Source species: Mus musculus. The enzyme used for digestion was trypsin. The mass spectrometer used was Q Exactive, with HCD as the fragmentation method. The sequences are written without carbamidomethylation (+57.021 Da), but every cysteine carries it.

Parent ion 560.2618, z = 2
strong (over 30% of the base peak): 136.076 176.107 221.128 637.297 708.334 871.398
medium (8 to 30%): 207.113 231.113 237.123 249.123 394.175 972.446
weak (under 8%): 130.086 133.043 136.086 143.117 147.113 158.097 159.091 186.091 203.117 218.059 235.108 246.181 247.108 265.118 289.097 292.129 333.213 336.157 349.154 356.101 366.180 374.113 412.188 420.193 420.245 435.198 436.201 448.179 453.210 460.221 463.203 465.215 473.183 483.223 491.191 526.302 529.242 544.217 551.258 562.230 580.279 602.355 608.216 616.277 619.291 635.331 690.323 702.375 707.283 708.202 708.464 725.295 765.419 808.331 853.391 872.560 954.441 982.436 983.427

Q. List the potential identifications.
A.
1) FTYAGCSSVK - 0.99

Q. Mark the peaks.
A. {"130.09": "y1-NH3", "133.04": "imm. C(cam)", "136.08": "imm. Y", "147.11": "y1", "207.11": "int. YA-CO", "218.06": "int. GC", "221.13": "a2", "231.11": "b2-H2O", "235.11": "int. YA", "237.12": "int. TY-CO", "246.18": "y2", "247.11": "int. TY-H2O", "249.12": "b2", "265.12": "int. TY", "289.10": "int. AGC", "292.13": "int. YAG", "333.21": "y3", "336.16": "int. TYA", "394.18": "b3-H2O", "412.19": "b3", "420.25": "y4", "436.20": "y8++", "465.22": "b4-H2O", "483.22": "b4", "551.26": "precursor-H2O++", "580.28": "y5", "619.29": "y6-H2O", "637.30": "y6", "690.32": "y7-H2O", "708.33": "y7", "853.39": "y8-H2O", "871.40": "y8", "954.44": "y9-H2O", "972.45": "y9"}

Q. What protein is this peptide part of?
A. CCN family member 1 (Ccn1, P18406), residues 296 to 305.

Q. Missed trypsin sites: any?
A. No missed cleavages.

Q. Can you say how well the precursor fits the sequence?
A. We calculate m/z 560.2606, so the error is +2.1 ppm.

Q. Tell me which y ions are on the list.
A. y1, y2, y3, y4, y5, y6, y7, y8 and y9.